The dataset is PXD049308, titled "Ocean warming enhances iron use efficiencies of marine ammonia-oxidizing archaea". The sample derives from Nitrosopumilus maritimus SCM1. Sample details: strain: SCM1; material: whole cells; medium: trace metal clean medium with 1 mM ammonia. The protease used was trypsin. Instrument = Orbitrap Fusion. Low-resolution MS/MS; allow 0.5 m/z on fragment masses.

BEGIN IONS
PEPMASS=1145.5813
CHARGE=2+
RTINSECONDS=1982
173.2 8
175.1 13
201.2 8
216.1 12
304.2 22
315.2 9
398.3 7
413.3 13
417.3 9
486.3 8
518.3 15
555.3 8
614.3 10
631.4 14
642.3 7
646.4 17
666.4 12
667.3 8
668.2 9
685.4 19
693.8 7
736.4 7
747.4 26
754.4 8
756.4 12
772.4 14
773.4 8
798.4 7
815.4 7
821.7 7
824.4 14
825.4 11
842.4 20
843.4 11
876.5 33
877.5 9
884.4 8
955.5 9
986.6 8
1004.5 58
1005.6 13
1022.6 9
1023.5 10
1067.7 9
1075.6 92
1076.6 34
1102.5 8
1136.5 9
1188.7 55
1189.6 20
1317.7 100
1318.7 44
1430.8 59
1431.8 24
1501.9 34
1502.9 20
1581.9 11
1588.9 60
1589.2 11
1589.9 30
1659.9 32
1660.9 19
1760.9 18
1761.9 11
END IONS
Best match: SLNTNTASAIELAQETQTIER (prob. 99%)
Mods: none | Explained intensity: 80% | Protein match: Phosphate transport regulator (Nmar_1038, A9A3K2) | Protein positions: 143-163 | Organism: Nitrosopumilus maritimus | Stretches of unproven order: S1-L2, T4-N5
Assigned peaks: 173.2: a(2), 175.1: y(1), 201.2: b(2), 304.2: y(2), 315.2: b(3), 398.3: b(4)-H2O, 417.3: y(3), 518.3: y(4), 614.3: b(6)-NH3, 631.4: b(6), 646.4: y(5), 685.4: b(7)-NH3, 747.4: y(6), 772.4: b(8)-NH3, 773.4: b(8)-NH3 iso1, 821.7: y(15)-H2O++, 842.4: b(9)-H2O, 876.5: y(7), 877.5: y(7) iso1, 955.5: b(10)-H2O, 986.6: y(8)-H2O, 1004.5: y(8), 1005.6: y(8) iso1, 1075.6: y(9), 1076.6: y(9) iso1, 1102.5: b(11), 1136.5: precursor-H2O++, 1188.7: y(10), 1189.6: y(10) iso1, 1317.7: y(11), 1318.7: y(11) iso1, 1430.8: y(12), 1431.8: y(12) iso1, 1501.9: y(13), 1502.9: y(13) iso1, 1588.9: y(14), 1659.9: y(15), 1660.9: y(15) iso1, 1760.9: y(16), 1761.9: y(16) iso1